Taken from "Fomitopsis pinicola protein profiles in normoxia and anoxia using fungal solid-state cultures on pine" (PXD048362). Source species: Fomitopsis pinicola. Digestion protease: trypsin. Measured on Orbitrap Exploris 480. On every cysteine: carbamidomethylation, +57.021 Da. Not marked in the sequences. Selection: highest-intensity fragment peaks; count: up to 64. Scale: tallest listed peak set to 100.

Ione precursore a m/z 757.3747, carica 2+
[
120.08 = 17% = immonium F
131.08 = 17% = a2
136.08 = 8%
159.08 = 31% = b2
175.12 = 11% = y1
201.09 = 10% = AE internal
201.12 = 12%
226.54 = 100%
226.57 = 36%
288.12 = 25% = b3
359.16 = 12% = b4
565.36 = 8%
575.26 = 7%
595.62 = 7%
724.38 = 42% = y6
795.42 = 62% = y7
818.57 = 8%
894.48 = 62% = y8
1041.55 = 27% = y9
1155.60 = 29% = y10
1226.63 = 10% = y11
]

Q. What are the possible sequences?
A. SAEANFVAPFAFSR (almost certain)